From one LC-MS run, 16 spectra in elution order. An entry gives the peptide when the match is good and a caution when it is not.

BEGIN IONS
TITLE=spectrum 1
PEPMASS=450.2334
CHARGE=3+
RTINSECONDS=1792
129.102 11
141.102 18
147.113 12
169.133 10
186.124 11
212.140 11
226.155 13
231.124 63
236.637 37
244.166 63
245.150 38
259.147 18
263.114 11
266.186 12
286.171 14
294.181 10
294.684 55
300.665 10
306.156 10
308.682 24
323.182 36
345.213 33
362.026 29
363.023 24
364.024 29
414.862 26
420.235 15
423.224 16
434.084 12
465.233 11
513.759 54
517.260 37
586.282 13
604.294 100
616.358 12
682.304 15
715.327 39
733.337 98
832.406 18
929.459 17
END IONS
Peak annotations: 129.102 y1-H2O; 147.113 y1; 186.124 b1; 226.155 y2-H2O; 244.166 y2; 259.147 b4++; 294.181 int PPV; 306.156 b2-NH3; 308.682 b5++; 323.182 b2; 345.213 y3; 420.235 b3; 423.224 int PPVE; 465.233 y9++; 513.759 y10++; 517.260 y5; 586.282 y6-H2O; 604.294 y6; 616.358 b5; 715.327 y7-H2O; 733.337 y7; 832.406 y8; 929.459 y9
Possible sequences:
* [Carbamidomethyl]-KHPPVESGDTPK, 75%
* K[Carbamidomethyl]HPPVESGDTPK, 15%
Source protein: DNA (cytosine-5)-methyltransferase 3A (DNMT3A, Q9Y6K1)

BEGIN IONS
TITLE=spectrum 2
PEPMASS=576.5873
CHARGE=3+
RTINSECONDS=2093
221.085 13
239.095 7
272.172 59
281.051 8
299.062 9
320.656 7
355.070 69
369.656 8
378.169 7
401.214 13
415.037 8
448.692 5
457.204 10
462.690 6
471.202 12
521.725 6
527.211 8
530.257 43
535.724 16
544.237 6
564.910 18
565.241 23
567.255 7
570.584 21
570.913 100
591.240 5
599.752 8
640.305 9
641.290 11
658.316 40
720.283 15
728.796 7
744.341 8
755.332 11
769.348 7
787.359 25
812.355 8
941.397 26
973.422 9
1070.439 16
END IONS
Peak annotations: 272.172 y2; 320.656 b5++; 369.656 b6-NH3++; 378.169 b6++; 401.214 y3; 462.690 b8-NH3++; 471.202 b8++; 527.211 b9-NH3++; 530.257 y4; 535.724 b9++; 570.584 precursor-H2O+++; 570.913 precursor-NH3+++; 591.240 b10-NH3++; 599.752 b10++; 640.305 b5; 641.290 y5-NH3; 658.316 y5; 720.283 b12-NH3++; 728.796 b12++; 744.341 y12++; 755.332 b6; 769.348 y6-H2O; 787.359 y6; 812.355 b7; 941.397 b8; 973.422 y8; 1070.439 b9
Possible sequences:
* [Glu->pyro-Glu]-EEDRKDGEEQEEPR, 75%

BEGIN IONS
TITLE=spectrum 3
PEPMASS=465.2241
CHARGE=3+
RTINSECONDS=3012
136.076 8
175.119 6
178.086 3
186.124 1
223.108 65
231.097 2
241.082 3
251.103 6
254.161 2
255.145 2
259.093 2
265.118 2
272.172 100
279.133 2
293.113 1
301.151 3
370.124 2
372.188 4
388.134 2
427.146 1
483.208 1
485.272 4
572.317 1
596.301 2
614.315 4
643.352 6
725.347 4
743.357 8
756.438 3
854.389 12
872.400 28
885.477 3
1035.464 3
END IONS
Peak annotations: 136.076 immonium Y; 175.119 y1; 223.108 a2; 231.097 int EE-CO; 241.082 int EE-H2O; 251.103 b2; 254.161 y2-H2O; 255.145 y2-NH3; 259.093 int EE; 265.118 int YE-CO; 272.172 y2; 293.113 int YE; 301.151 int K[Carbamidomethyl]D; 370.124 int EEE-H2O; 372.188 int AK[Carbamidomethyl]D; 388.134 int EEE; 485.272 int LAK[Carbamidomethyl]D; 572.317 y4; 643.352 y5; 756.438 y6; 885.477 y7
Possible sequences:
* SYEEELAK[Carbamidomethyl]DPR, 55%
* SYEEELAKD[Carbamidomethyl]PR, 20%

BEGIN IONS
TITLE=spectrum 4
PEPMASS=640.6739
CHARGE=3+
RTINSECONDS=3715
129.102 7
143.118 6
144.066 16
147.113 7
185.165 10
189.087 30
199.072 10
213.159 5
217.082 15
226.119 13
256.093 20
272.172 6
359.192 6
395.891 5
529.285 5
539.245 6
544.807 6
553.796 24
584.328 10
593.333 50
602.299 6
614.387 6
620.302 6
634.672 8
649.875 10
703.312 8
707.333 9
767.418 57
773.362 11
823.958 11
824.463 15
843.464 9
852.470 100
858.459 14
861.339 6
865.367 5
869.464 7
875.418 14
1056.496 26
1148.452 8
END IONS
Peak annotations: 129.102 y1-H2O; 147.113 y1; 189.087 a2; 199.072 b2-H2O; 217.082 b2; 256.093 b3-H2O; 634.672 precursor-H2O+++; 767.418 y13++; 823.958 y14++; 824.463 y14++ 13C; 843.464 y15-H2O++; 852.470 y15++; 858.459 y7
Possible sequences:
* DTGIKVTVE[Dehydrated]HPDKLEEK, 20%
* DTGIKVT[Dehydrated]VEHPDKLEEK, 15%

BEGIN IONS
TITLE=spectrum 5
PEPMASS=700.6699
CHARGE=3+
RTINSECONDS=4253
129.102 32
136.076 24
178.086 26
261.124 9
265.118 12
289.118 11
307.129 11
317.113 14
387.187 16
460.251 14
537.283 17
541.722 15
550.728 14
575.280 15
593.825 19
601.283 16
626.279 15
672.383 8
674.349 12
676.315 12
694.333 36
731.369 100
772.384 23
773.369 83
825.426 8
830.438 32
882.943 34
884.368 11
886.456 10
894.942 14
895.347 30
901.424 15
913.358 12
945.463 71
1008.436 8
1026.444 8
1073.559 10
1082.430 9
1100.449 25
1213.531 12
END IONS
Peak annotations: 129.102 y1-H2O; 136.076 immonium Y; 265.118 a2; 460.251 y5; 537.283 y11++; 575.280 y6; 593.825 y12++; 626.279 b10-H2O++; 674.349 y7; 694.333 precursor-H2O+++; 731.369 y8; 830.438 y9; 894.942 y17-H2O++; 895.347 b7-H2O; 913.358 b7; 945.463 y10; 1008.436 b8-H2O; 1026.444 b8; 1073.559 y11
Possible sequences:
* YEN[Deamidated]GK[Acetyl]YDIKDVGVDNAGAK selected as M+1, 90%
Elemental formula: C91H139N23O34
Theoretical neutral mass: 2097.9855 Da
Source protein: Maltose/maltodextrin-binding periplasmic protein (malE, P0AEX9)

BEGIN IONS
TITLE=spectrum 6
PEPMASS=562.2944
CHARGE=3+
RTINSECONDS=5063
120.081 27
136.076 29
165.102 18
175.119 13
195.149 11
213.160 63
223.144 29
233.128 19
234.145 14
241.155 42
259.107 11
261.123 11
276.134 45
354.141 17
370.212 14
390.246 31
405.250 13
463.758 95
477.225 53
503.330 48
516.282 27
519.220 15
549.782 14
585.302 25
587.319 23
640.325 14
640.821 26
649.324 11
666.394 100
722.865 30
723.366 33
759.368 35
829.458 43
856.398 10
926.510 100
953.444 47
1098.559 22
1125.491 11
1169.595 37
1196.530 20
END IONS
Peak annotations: 120.081 immonium F; 136.076 immonium Y; 175.119 y1; 213.160 a2; 223.144 b2-H2O; 233.128 int PY-CO; 241.155 b2; 261.123 int PY; 276.134 int FQ; 370.212 b3-H2O; 390.246 y3; 463.758 y7++; 503.330 y4; 516.282 b4; 549.782 y9++; 585.302 y10++; 587.319 b5; 640.325 y11-H2O++; 640.821 y11-NH3++; 649.324 y11++; 666.394 y5; 722.865 y12++; 723.366 y12++ 13C; 759.368 b7; 829.458 y6; 926.510 y7; 1098.559 y9; 1169.595 y10
Possible sequences:
* [Delta:H(2)C(2)]-LTFQAGDPYYISKR, 85%
Theoretical neutral mass: 1683.8621 Da
Source protein: DNA (cytosine-5)-methyltransferase 3A (DNMT3A, Q9Y6K1)

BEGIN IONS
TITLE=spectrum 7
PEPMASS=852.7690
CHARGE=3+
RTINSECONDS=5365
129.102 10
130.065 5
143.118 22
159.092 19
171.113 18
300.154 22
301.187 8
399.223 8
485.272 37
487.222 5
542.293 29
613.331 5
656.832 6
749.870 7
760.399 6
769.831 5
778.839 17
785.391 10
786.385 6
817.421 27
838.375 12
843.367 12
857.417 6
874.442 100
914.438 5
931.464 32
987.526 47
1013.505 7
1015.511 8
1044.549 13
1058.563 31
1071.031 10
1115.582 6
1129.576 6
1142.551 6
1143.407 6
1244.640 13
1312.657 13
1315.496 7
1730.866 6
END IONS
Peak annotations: 129.102 y1-H2O; 143.118 a2; 159.092 immonium W; 171.113 b2; 300.154 b3; 301.187 y3; 399.223 b4; 485.272 y5; 613.331 y6; 656.832 b11++; 749.870 b12++; 760.399 y7; 785.391 b13++; 817.421 y8; 857.417 y9-NH3; 874.442 y9; 987.526 y10; 1013.505 b9; 1015.511 y18++; 1058.563 y11; 1071.031 y19-NH3++; 1244.640 y12; 1312.657 b11
Possible sequences:
* AVEVQNKPM[Oxidation]IE[Carbamidomethyl]WALGGFQPSGPK, 45%
* AVEVQNK[Carbamidomethyl]PM[Oxidation]IEWALGGFQPSGPK, 25%

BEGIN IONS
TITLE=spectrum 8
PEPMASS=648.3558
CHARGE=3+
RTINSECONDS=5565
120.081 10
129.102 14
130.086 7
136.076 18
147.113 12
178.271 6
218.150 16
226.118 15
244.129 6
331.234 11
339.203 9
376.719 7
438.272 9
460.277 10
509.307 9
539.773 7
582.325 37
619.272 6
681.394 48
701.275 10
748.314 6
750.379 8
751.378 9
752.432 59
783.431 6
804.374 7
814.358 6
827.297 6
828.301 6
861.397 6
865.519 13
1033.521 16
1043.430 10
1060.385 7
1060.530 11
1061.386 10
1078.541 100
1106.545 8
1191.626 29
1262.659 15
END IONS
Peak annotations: 129.102 y1-H2O; 130.086 y1-NH3; 136.076 immonium Y; 147.113 y1; 218.150 y2; 226.118 b2-H2O; 244.129 b2; 331.234 y3; 339.203 int PLGA; 376.719 b8++; 438.272 int PLGAV; 460.277 y4; 509.307 int PLGAVA; 539.773 y9++; 582.325 b6; 681.394 b7; 752.432 b8; 865.519 b9; 1060.530 y9-H2O; 1078.541 y9; 1191.626 y10; 1262.659 y11
Possible sequences:
* DKPLGAVALKSYEE[Dehydrated]ELAK, 30%
* DKPLGAVALKSYE[Dehydrated]EELAK, 30%
* DKPLGAVALKS[Dehydrated]YEEELAK, 25%
Source protein: Maltose/maltodextrin-binding periplasmic protein (malE, P0AEX9)

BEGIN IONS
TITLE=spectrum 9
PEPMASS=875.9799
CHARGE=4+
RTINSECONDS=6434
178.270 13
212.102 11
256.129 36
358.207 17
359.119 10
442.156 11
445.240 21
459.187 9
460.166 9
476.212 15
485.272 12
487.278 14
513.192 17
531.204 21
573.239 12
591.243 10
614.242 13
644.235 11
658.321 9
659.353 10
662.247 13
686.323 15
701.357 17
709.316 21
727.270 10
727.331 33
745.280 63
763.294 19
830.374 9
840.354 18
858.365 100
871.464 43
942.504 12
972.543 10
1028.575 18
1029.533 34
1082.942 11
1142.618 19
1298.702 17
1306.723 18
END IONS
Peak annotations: 256.129 b2; 358.207 y3; 445.240 y4; 459.187 b4-NH3; 476.212 b4; 658.321 b6-H2O; 659.353 int PTFKGQ; 701.357 y7; 871.464 y9; 942.504 y10; 1029.533 y11; 1142.618 y12; 1298.702 y14; 1306.723 y26++
Possible sequences:
* [Acetyl]-VNYGVTVLPTFKGQPSKPFVGVLSAGINAASPNK selected as M+1, 90%
Elemental formula: C161H255N41O46
Theoretical neutral mass: 3498.8875 Da
Source protein: Maltose/maltodextrin-binding periplasmic protein (malE, P0AEX9)

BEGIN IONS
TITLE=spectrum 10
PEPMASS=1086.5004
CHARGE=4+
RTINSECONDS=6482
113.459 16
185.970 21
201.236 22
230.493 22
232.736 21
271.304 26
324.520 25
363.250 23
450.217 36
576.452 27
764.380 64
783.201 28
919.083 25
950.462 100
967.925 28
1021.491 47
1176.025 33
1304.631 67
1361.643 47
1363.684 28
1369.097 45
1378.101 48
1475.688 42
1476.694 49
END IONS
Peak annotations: 450.217 y4; 764.380 y7; 919.083 b25+++; 950.462 y8; 1021.491 y9; 1176.025 b21++; 1304.631 y11; 1361.643 y12; 1369.097 b25-H2O++; 1378.101 b25++; 1475.688 y13; 1476.694 y27++
Possible sequences:
* N[Deamidated]KHMNADTDYSIAEAAFNK[Acetyl]GETAMTINGPWAWSNIDTSK, 20%
* NKHMNADTDYSIAEAAFNK[Acetyl]GETAMTINGPWAWSNIDTSK selected as M+1, 20%
* NKHMN[Deamidated]ADTDYSIAEAAFNK[Acetyl]GETAMTINGPWAWSNIDTSK, 20%
* NK[Acetyl]HMNADTDYSIAEAAFNKGETAMTINGPWAWSNIDTSK selected as M+1, 15%

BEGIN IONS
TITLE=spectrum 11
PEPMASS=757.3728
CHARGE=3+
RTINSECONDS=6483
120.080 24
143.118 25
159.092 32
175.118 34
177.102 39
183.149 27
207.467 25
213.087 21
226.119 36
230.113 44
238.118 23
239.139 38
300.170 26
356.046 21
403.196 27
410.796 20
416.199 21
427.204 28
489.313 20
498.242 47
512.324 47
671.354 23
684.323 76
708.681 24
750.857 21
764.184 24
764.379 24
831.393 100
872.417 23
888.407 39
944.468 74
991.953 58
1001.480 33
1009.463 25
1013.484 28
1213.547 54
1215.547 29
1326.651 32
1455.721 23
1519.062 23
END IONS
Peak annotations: 120.080 immonium F; 159.092 immonium W; 175.118 y1; 177.102 a1; 213.087 int PD; 226.119 int PQ; 230.113 int ATG; 416.199 y6++; 427.204 y3; 498.242 y4; 671.354 b6; 684.323 y5; 831.393 y6; 944.468 y7; 1001.480 b10; 1213.547 b12; 1326.651 b13
Possible sequences:
* [Carbamidomethyl]-FPQVAATGDGPDIIFWAHDR, 25%
* FPQVAATGDGPD[Carbamidomethyl]IIFWAHDR, 5%
* FPQVAATGD[Carbamidomethyl]GPDIIFWAHDR, 5%

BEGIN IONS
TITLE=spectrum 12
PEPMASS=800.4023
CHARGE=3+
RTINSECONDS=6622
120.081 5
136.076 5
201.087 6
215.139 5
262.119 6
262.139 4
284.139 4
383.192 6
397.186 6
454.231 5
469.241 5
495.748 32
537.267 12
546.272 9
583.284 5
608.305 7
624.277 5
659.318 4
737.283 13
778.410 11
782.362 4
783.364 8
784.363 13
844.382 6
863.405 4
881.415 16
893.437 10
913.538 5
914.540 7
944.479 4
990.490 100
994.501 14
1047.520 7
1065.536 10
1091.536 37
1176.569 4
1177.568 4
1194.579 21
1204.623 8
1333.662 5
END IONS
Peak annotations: 120.081 immonium F; 136.076 immonium Y; 201.087 int AE; 215.139 int IT; 262.119 b3; 262.139 y2; 383.192 int PDK[Acetyl]; 454.231 int PDK[Acetyl]A; 495.748 y8++; 537.267 y4; 546.272 y9++; 608.305 y5; 624.277 b6; 778.410 y6; 863.405 b9-H2O; 881.415 b9; 893.437 y7; 990.490 y8; 994.501 b10; 1047.520 b11-H2O; 1065.536 b11; 1091.536 y9; 1176.569 b12-H2O; 1177.568 b12-H2O 13C; 1194.579 b12; 1204.623 y10; 1333.662 y11
Possible sequences:
* FGGYAQSGLLAEITPDK[Acetyl]AFQDK selected as M+1, 99%
Elemental formula: C109H164N26O35
Theoretical neutral mass: 2397.1852 Da
Source protein: Maltose/maltodextrin-binding periplasmic protein (malE, P0AEX9)

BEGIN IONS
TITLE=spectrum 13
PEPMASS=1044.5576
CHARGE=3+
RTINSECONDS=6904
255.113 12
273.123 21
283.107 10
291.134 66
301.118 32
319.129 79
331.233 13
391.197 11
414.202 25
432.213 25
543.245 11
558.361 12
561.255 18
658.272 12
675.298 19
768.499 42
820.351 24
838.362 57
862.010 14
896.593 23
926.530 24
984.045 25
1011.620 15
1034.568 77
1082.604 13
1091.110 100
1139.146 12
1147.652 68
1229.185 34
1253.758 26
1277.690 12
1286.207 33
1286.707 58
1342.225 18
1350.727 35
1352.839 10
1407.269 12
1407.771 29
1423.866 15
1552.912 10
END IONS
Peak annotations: 291.134 a2; 301.118 b2-H2O; 319.129 b2; 331.233 y3; 391.197 int NYL; 414.202 b3-H2O; 432.213 b3; 543.245 b4-H2O; 558.361 y6; 561.255 b4; 658.272 b5-NH3; 675.298 b5; 768.499 y8; 820.351 b6-H2O; 838.362 b6; 862.010 y17++; 896.593 y9; 926.530 y18++; 984.045 y19++; 1011.620 y10; 1034.568 y20++; 1082.604 y21-NH3++; 1091.110 y21++; 1139.146 y22-NH3++; 1147.652 y22++; 1229.185 y23++; 1253.758 y12; 1277.690 y24-NH3++; 1286.207 y24++; 1286.707 y24++ 13C; 1342.225 y25-NH3++; 1350.727 y25++; 1407.269 y26++; 1407.771 y26++ 13C; 1423.866 y14; 1552.912 y15
Possible sequences:
* [Acetyl]-EFLENYLLTDEGLEAVNKDKPLGAVALK, 75%

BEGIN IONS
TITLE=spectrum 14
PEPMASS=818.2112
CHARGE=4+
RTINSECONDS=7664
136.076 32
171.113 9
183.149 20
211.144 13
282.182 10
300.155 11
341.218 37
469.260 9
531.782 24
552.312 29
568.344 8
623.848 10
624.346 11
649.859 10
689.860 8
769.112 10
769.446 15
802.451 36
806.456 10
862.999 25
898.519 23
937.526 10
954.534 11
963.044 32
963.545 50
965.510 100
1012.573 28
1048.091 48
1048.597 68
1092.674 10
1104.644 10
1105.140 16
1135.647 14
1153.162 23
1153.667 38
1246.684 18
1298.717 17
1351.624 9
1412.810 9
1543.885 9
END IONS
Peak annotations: 136.076 immonium Y; 171.113 y3++; 183.149 int PI-CO; 211.144 int PI; 282.182 int PIA; 300.155 int AVE; 341.218 y3; 531.782 b9++; 552.312 y5; 623.848 b11++; 624.346 b11++ 13C; 649.859 y11++; 769.112 y21+++; 769.446 y21+++ 13C; 802.451 b7; 806.456 y14++; 862.999 y15++; 898.519 y16++; 954.534 y17-NH3++; 963.044 y17++; 963.545 y17++ 13C; 965.510 b8; 1012.573 y18++; 1048.091 y19++; 1048.597 y19++ 13C; 1104.644 y20++; 1105.140 y20++ 13C; 1135.647 y10; 1153.162 y21++; 1153.667 y21++ 13C; 1246.684 b11; 1298.717 y11
Possible sequences:
* [Acetyl]-YNGKLIAYPIAVEALSLIYNKDLLPNPPK, 20%
* YNGK[Acetyl]LIAYPIAVEALSLIYNKDLLPNPPK, 5%

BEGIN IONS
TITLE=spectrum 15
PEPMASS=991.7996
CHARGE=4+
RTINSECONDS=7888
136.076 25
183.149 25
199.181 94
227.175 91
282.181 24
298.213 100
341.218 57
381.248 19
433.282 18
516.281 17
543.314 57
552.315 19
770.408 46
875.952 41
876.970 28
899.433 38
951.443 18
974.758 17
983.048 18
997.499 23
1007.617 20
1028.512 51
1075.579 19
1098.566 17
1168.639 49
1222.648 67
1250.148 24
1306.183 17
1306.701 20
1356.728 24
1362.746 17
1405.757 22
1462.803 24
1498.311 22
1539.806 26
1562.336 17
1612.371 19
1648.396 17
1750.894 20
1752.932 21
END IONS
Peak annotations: 136.076 immonium Y; 199.181 a2; 227.175 b2; 282.181 int PIA; 298.213 b3; 381.248 int PIAV; 543.314 y5; 770.408 y13++; 875.952 y15++; 1168.639 y31+++; 1405.757 y24++; 1539.806 y13; 1562.336 y27++; 1750.894 y15
Possible sequences:
* LIAYPIAVEALSLIYNKDLLPNPPKTW[Oxidation]EEIPALDK, 25%
* LIAYPIAVEALSLIYNKDLLPNP[Oxidation]PKTWEEIPALDK, 5%
* LIAYPIAVEALSLIYNKDLLPNPP[Oxidation]KTWEEIPALDK, 5%

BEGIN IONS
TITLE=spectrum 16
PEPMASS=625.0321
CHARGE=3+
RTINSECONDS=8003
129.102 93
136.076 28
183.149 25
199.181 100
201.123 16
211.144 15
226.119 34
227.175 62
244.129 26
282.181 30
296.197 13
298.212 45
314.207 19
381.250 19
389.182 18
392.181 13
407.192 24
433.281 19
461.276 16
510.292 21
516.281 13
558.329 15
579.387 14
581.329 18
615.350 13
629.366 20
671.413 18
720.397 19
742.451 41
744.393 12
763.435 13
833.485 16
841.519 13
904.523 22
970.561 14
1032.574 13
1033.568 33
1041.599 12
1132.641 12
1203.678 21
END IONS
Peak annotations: no assignments
Possible sequences: unknown

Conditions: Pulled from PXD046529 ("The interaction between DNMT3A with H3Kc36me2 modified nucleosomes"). This one is from Homo sapiens. Experimental condition: material: recombinant DNMT3A1 (1-427) in complex with H3Kc36me2 nucleosomes; treatment: EDC/sulfo-NHS cross-linking; extract: gel bands above DNMT3A1 1-427, tryptic digest. The proteins were cleaved with trypsin. Note that the instrument was Orbitrap Fusion Lumos.